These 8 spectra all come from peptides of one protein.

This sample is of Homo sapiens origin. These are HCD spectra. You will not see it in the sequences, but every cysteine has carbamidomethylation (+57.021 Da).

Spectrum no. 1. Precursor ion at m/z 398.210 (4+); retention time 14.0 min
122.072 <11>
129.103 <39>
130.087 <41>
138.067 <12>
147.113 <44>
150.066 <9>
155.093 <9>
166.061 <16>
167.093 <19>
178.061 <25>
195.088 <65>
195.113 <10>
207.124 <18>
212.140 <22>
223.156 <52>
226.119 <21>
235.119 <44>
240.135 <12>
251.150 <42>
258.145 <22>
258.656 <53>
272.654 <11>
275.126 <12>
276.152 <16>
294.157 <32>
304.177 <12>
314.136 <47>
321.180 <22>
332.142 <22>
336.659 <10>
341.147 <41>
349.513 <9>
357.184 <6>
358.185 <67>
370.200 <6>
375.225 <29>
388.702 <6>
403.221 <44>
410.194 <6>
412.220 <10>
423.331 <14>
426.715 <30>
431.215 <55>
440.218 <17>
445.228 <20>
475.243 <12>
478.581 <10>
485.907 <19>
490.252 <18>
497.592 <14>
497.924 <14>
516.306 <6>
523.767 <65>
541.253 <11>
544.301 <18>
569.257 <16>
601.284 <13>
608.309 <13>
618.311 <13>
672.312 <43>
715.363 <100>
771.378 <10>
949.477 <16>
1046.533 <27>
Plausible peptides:
1) VGHHIPPHPQDVEK: secure
Labelled peaks: 715.36 is y6+, 358.19 is y6++, 195.09 is int. GH, 523.77 is y9++, 431.22 is b4+, 223.16 is int. HI-CO, 235.12 is int. PH, 403.22 is a4+, 147.11 is y1+, 672.31 is int. PPHPQD, 251.15 is int. HI, 341.15 is int. PQD, 130.09 is y1-NH3+, 129.10 is a2+, 294.16 is b3+, 426.72 is y7++, 375.23 is y3+, 1046.53 is y9+, 321.18 is b6++, 258.15 is y2-H2O+, 226.12 is int. PQ, 167.09 is int. GH-CO, 544.30 is b5+, 207.12 is int. PH-CO, 490.25 is y4+, 440.22 is int. PQDV, 569.26 is int. PQDVE, 949.48 is y8+, 497.92 is y13+++ 13C, 497.59 is y13+++, 618.31 is y5+, 608.31 is b11++, 601.28 is y5-NH3+, 275.13 is int. HH, 475.24 is y8++, 272.65 is b5++, 195.11 is int. PP, 478.58 is y12+++, 349.51 is y9+++, 516.31 is a5+

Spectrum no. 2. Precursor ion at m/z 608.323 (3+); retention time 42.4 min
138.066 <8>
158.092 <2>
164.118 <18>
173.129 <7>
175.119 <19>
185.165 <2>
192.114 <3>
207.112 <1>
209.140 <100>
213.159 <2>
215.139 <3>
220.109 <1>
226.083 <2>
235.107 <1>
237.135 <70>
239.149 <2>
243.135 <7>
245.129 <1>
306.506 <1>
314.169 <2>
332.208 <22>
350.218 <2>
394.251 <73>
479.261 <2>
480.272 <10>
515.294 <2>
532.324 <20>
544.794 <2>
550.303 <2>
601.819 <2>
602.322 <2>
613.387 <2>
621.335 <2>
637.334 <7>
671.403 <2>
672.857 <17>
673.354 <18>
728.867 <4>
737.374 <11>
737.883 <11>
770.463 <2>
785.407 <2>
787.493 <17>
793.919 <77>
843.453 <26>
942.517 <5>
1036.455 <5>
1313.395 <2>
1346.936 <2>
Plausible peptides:
1) HVLEAANEGDVRPFIR: secure
Labelled peaks: 209.14 is a2+, 793.92 is y14++, 394.25 is y6++, 237.14 is b2+, 843.45 is y15++, 332.21 is b3-H2O+, 532.32 is y4+, 175.12 is y1+, 673.35 is y12++ 13C, 672.86 is y12++, 787.49 is y6+, 737.37 is y13++, 480.27 is y8++, 243.14 is int. LE, 637.33 is y11++, 942.52 is y8-NH3+, 728.87 is y13-NH3++, 215.14 is int. LE-CO, 602.32 is precursor-H2O+++, 550.30 is b5+, 671.40 is y5-NH3+, 185.17 is int. VL-CO, 785.41 is y14-NH3++, 770.46 is y6-NH3+, 350.22 is b3+, 314.17 is int. LEA, 621.34 is b6+, 479.26 is b4+, 213.16 is int. VL, 544.79 is y9++, 515.29 is y4-NH3+, 601.82 is y10++, 158.09 is y1-NH3+, 245.13 is int. PF

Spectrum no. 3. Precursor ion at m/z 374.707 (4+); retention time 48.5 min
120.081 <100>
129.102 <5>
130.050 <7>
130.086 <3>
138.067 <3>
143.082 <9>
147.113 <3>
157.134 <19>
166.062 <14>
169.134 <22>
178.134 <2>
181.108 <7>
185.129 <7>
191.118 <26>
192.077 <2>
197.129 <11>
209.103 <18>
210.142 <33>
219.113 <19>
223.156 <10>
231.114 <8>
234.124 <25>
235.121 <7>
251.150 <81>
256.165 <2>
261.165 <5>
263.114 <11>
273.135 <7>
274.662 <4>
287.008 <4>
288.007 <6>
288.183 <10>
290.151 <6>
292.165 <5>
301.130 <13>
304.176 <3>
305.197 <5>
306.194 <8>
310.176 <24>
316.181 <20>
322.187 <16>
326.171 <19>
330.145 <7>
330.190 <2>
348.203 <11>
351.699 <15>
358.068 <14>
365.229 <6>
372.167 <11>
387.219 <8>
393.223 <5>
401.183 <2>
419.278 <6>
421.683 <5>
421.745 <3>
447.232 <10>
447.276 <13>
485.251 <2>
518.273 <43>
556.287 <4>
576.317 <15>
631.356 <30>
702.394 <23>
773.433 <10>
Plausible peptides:
1) LHPVEFAALAHYK: secure
Labelled peaks: 120.08 is immonium F, 251.15 is b2+, 518.27 is y4+, 631.36 is y5+, 191.12 is int. FA-CO, 310.18 is y2+, 702.39 is y6+, 169.13 is int. PV-CO, 316.18 is y5++, 157.13 is int. AL-CO, 326.17 is int. PVE, 219.11 is int. FA, 209.10 is int. AH, 322.19 is int. LAH, 351.70 is y6++, 576.32 is b5+, 301.13 is int. HY, 447.28 is b4+, 372.17 is int. AHY, 197.13 is int. PV, 348.20 is b3+, 447.23 is y3+, 223.16 is a2+, 773.43 is y7+, 143.08 is int. AA, 387.22 is y7++, 235.12 is int. HP, 273.14 is int. HY-CO, 181.11 is int. AH-CO, 185.13 is int. AL, 290.15 is int. FAA, 419.28 is a4+, 292.17 is y2-H2O+, 393.22 is int. ALAH, 129.10 is y1-H2O+, 147.11 is y1+, 130.09 is y1-NH3+, 256.17 is int. AAL, 330.19 is b3-H2O+, 485.25 is int. LAHY

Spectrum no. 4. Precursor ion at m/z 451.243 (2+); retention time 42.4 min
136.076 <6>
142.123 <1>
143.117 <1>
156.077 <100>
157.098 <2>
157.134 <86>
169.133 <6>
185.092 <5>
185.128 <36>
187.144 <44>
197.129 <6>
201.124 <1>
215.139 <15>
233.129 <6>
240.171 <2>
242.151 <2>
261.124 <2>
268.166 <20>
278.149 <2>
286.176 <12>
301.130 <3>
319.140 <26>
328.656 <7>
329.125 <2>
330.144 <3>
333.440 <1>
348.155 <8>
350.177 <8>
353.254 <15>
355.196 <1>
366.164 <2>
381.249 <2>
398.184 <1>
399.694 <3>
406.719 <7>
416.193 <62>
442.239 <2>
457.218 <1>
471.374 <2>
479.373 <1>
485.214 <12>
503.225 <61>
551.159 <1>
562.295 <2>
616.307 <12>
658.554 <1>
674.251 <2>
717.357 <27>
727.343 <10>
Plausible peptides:
1) ALTISPYH: secure
Labelled peaks: 156.08 is y1+, 157.13 is a2+, 416.19 is y3+, 503.23 is y4+, 187.14 is int. LT-CO, 185.13 is b2+, 717.36 is y6+, 319.14 is y2+, 268.17 is b3-H2O+, 215.14 is int. LT, 286.18 is b3+, 616.31 is y5+, 485.21 is y4-H2O+, 350.18 is y6-H2O++, 348.16 is int. SPY, 406.72 is y7-H2O++, 233.13 is int. PY-CO, 197.13 is int. LT-H2O, 136.08 is immonium Y, 185.09 is int. SP, 301.13 is y2-H2O+, 330.14 is int. SPY-H2O, 442.24 is precursor-H2O++, 381.25 is b4-H2O+, 261.12 is int. PY, 157.10 is int. SP-CO, 201.12 is int. IS, 398.18 is y3-H2O+

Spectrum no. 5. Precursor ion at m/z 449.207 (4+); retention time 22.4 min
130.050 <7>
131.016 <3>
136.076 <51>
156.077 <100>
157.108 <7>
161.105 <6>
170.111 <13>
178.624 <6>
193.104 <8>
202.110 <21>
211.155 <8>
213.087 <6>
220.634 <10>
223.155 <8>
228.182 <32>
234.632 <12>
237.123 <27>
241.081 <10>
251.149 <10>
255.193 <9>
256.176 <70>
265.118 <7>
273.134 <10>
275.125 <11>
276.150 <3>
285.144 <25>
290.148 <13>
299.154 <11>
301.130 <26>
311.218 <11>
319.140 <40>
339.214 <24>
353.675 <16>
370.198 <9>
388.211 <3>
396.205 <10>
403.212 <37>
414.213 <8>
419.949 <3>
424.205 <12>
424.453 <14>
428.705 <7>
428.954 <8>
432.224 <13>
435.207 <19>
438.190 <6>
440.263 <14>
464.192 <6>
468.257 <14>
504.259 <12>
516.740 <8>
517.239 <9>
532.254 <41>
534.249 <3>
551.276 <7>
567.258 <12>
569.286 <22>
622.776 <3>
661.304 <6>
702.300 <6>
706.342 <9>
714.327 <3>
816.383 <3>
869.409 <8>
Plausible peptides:
1) RVM[+15.9949]EETYYHHIYH: secure
Labelled peaks: 156.08 is y1+, 256.18 is b2+, 136.08 is immonium Y, 532.25 is b4+, 319.14 is y2+, 403.21 is b3+, 228.18 is a2+, 237.12 is int. TY-CO, 301.13 is y2-H2O+, 285.14 is y4++, 339.21 is b3-CH4SO+, 569.29 is y4+, 202.11 is b3++, 435.21 is y6++, 353.68 is y5++, 468.26 is b4-CH4SO+, 432.22 is y3+, 567.26 is y8++, 504.26 is a4+, 275.13 is int. HH, 251.15 is int. HI, 517.24 is y7++ 13C, 706.34 is y5+, 869.41 is y6+, 193.10 is b3-H2O++, 223.16 is int. HI-CO, 414.21 is y3-H2O+, 516.74 is y7++, 265.12 is int. TY, 551.28 is y4-H2O+, 438.19 is int. YHH, 661.30 is b5+, 464.19 is int. YYH, 622.78 is y9-H2O++, 388.21 is int. HHI

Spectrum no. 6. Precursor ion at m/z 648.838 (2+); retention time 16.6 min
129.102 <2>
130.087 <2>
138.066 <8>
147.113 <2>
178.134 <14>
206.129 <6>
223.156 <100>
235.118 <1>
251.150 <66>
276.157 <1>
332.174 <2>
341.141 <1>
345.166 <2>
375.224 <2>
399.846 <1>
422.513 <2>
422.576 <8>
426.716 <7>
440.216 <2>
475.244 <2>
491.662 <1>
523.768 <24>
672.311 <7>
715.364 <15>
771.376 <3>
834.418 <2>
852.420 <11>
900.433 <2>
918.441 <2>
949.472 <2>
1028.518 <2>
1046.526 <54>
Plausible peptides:
1) HIPPHPQDVEK: secure
Labelled peaks: 223.16 is a2+, 251.15 is b2+, 1046.53 is y9+, 523.77 is y9++, 715.36 is y6+, 852.42 is y7+, 426.72 is y7++, 672.31 is int. PPHPQD, 375.22 is y3+, 834.42 is y7-H2O+, 475.24 is y8++, 440.22 is int. PQDV, 129.10 is y1-H2O+, 1028.52 is y9-H2O+, 332.17 is int. PPH, 949.47 is y8+, 130.09 is y1-NH3+, 147.11 is y1+, 235.12 is int. PH, 276.16 is y2+

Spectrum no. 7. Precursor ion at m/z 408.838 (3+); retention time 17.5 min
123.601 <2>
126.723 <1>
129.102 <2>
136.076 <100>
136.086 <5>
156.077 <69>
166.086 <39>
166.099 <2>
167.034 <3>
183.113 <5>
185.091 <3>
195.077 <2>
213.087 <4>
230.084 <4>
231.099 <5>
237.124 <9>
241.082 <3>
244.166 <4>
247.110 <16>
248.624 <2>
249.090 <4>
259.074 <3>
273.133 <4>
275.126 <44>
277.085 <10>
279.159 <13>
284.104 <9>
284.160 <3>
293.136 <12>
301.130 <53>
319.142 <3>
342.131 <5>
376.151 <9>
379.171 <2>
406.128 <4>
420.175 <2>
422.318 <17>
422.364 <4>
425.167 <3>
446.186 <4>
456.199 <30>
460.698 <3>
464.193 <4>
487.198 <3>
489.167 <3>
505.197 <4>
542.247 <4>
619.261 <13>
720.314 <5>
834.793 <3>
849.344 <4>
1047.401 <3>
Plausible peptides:
1) VM[+15.9949]EETYYHH: secure
Labelled peaks: 136.08 is immonium Y, 156.08 is y1+, 301.13 is int. YH, 275.13 is y2-H2O+, 456.20 is y3+, 247.11 is b2+, 619.26 is y4+, 293.14 is y2+, 277.09 is int. M[+15.9949]E, 376.15 is b3+, 183.11 is b2-CH4SO+, 720.31 is y5+, 231.10 is int. ET, 464.19 is int. YYH, 505.20 is b4+, 273.13 is int. YH-CO, 849.34 is y6+, 406.13 is int. M[+15.9949]EE, 542.25 is b5-CH4SO+, 213.09 is int. ET-H2O, 249.09 is int. M[+15.9949]E-CO, 259.07 is int. M[+15.9949]E-H2O

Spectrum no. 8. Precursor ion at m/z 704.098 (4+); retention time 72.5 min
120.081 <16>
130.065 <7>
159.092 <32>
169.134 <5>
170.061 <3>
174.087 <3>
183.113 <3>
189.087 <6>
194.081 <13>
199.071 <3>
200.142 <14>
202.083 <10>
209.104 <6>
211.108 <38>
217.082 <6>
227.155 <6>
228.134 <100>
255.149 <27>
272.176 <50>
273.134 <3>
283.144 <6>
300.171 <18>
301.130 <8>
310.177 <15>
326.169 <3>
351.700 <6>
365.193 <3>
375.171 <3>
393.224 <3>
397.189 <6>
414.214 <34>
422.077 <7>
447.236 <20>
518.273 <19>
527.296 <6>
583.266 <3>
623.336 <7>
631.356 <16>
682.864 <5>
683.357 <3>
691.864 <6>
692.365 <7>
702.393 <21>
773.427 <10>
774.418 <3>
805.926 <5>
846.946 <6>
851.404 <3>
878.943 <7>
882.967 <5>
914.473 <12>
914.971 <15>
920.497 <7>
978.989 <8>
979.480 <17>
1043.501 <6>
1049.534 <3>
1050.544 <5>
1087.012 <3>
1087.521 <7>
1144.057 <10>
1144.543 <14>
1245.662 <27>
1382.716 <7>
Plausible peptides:
1) VQWLNSEEAM[+15.9949]NLHPVEFAALAHYK: secure
Labelled peaks: 228.13 is b2+, 272.18 is int. WL-CO, 211.11 is b2-NH3+, 414.21 is b3+, 159.09 is immonium W, 1245.66 is y11+, 702.39 is y6+, 447.24 is y3+, 518.27 is y4+, 300.17 is int. WL, 120.08 is immonium F, 631.36 is y5+, 310.18 is y2+, 914.97 is y16++ 13C, 200.14 is a2+, 914.47 is y16++, 202.08 is int. NS, 773.43 is y7+, 1144.06 is y20++, 978.99 is y17++, 301.13 is int. HY, 878.94 is y15++, 1382.72 is y12+, 623.34 is y11++, 692.37 is y12++ 13C, 1087.52 is y19++ 13C, 920.50 is y8+, 691.86 is y12++, 527.30 is b4+, 397.19 is b3-NH3+, 1043.50 is y18++, 217.08 is int. SE, 846.95 is y15-CH4SO++, 351.70 is y6++, 189.09 is int. SE-CO, 209.10 is int. AH, 682.86 is y12-H2O++, 199.07 is int. SE-H2O, 326.17 is int. PVE, 393.22 is int. ALAH, 1049.53 is y9+, 683.36 is y12-NH3++, 365.19 is int. NLH, 1087.01 is y19++, 273.13 is int. HY-CO, 174.09 is int. NS-CO, 375.17 is int. M[+15.9949]NL

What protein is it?
Protein adenylyltransferase FICD (FICD, Q9BVA6).

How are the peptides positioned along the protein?
ALTISPYH (166-173), RVMEETYYHHIYH (217-229), VMEETYYHH (218-226), VGHHIPPHPQDVEK (316-329), HIPPHPQDVEK (319-329), VQWLNSEEAMNLHPVEFAALAHYK (335-358), LHPVEFAALAHYK (346-358), HVLEAANEGDVRPFIR (401-416).

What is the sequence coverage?
Of the 458 residues in the protein, the peptides cover 75, or 16%.